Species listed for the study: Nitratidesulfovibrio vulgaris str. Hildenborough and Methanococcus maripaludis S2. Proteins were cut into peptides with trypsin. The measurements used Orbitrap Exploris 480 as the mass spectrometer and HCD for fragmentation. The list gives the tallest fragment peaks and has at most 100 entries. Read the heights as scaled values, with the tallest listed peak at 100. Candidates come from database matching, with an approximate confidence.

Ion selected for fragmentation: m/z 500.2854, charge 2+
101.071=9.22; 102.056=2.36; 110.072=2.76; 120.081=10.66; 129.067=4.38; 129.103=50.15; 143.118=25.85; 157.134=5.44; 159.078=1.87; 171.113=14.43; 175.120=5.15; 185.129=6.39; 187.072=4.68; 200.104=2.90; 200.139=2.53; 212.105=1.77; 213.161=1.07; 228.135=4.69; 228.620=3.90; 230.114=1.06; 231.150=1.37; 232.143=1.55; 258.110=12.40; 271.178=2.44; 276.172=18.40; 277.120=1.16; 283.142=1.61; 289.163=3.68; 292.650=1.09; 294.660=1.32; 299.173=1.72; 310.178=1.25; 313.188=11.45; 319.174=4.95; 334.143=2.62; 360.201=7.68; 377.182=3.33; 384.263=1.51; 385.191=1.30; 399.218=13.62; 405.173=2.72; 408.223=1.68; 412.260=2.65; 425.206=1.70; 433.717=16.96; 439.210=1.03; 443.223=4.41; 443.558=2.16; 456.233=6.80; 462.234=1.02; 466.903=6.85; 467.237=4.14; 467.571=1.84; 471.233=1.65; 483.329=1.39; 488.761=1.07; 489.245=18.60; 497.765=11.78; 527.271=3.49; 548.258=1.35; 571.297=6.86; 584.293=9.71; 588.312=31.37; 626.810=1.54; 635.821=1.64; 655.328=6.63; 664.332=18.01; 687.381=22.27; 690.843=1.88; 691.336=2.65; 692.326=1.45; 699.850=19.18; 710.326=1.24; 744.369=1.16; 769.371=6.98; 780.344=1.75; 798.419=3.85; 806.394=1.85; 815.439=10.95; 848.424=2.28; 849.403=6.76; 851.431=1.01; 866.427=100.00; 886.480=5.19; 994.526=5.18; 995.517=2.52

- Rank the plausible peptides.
  LAQVVEAGGR
Est. probability: 0.99

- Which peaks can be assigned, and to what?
  588.312 y6, 687.381 y7, 489.245 y5, 399.218 y8-18(2+), 258.110 EAG internal, 313.188 b3, 815.439 y8, 101.071 Q immonium, 360.201 y4, 185.129 b2, 157.134 a2, 886.480 y9, 175.120 y1, 798.419 y8-17, 289.163 y3, 412.260 b4, 102.056 E immonium, 299.173 AQV internal, 408.223 y8(2+), 471.233 y5-18, 232.143 y2, 384.263 a4, 294.660 y6(2+)

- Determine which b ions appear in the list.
  b2, b3 and b4.

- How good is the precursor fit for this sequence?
  The calculated m/z equals 500.2827; accordingly, the error equals +5.4 ppm.

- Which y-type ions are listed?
  y1, y2, y3, y4, y5, y6, y7, y8 and y9.

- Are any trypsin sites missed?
  Missed sites: 0.